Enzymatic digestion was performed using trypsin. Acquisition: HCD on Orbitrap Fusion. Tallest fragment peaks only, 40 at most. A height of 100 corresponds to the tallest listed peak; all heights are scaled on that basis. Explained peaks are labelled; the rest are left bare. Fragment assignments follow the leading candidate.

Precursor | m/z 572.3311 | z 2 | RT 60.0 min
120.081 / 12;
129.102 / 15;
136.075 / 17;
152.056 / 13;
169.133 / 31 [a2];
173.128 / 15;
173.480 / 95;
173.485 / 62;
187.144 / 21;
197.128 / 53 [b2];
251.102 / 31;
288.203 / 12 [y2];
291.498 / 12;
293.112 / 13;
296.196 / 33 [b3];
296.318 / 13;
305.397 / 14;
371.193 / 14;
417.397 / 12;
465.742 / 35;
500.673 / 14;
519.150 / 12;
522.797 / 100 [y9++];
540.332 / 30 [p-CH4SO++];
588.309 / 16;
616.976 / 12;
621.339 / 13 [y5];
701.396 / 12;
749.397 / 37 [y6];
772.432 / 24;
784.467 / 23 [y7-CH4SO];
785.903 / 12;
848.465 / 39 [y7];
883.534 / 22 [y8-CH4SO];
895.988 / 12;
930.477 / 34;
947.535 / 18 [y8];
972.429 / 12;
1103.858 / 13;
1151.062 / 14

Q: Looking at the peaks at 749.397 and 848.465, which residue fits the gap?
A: The interval measures 99.068 and matches valine (V), residue mass 99.068.

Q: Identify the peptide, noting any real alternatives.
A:
  VPVVQM[Oxidation]SVLR (0.99)

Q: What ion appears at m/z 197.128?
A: The peak at m/z 197.128 is b2: the first 2 residues (VP), charge 1+.